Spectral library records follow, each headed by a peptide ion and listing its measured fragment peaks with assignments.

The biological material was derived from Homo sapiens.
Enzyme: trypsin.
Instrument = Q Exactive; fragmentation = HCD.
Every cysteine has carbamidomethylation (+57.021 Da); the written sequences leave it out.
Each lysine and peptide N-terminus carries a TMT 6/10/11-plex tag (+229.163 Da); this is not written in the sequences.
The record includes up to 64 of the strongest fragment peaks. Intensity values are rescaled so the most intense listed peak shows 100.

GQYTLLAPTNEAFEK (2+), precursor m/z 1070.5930
110.072 6
138.056 7
175.119 5
176.160 8
188.159 5
230.148 3
230.171 100 intact tag
287.192 11 b(1)
329.239 13
343.256 4
376.277 63 y(1)
387.256 15 a(2)
415.250 25 b(2)
442.192 4 internal-PTNE
487.308 3 y(2)-H2O
496.202 3
505.320 19 y(2)
550.316 15 a(3)
570.383 14
578.312 26 b(3)
586.337 9
597.871 9
635.337 12
651.363 12 a(4)
652.383 23 y(3)
657.371 16
661.350 5 b(4)-H2O
678.354 4
679.366 57 b(4)
699.416 13
719.359 11
723.421 23 y(4)
748.414 8
764.451 14 a(5)
774.430 5 b(5)-H2O
790.394 11
791.436 3
792.449 66 b(5)
794.417 5
852.469 9 y(5)
877.527 10
903.478 4
904.518 3
905.531 76 b(6)
927.523 5
966.512 6 y(6)
976.569 62 b(7)
1040.067 3
1062.563 9
1067.543 4 y(7)
1078.507 3
1164.615 71 y(8)
1194.722 8
1215.618 3
1235.658 29 y(9)
1237.633 3
1288.681 3
1348.711 14 y(10)
1417.730 4
1461.786 10
1563.839 4
1983.000 9
1986.005 10
1987.986 4
Confidence in the match: 99%

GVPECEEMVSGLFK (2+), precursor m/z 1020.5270
101.072 5
110.072 20
120.081 16 imm. F
121.029 8
136.076 5
138.055 100
144.065 7
167.035 8
168.066 33
175.119 14
176.160 4
186.076 12
188.160 5
197.045 6
197.129 4
204.087 30
213.088 5
227.103 4
230.171 60 intact tag
248.181 14
259.197 4 a(1)
274.093 16
287.192 15 b(1)
343.255 5
358.265 18 a(2)
366.142 9
376.276 29 y(1)
386.261 19 b(2)
520.956 6
523.344 7 y(2)
560.278 5
562.826 6
591.650 5
648.348 7
673.362 10
674.393 5
687.890 5
693.445 5 y(4)
745.433 5
749.410 4
780.483 12 y(5)
780.932 10
781.430 12
826.440 6
857.483 8
858.499 5
879.524 5
914.486 6
966.517 6
972.522 6
973.541 6
986.518 6
1010.571 5
1011.539 5
1013.549 7
1030.465 6 b(7)
1037.558 5
1114.587 9
1115.569 6
1184.639 5
1227.637 5
1654.756 7
1883.872 5
1885.887 4
Confidence in the match: 90%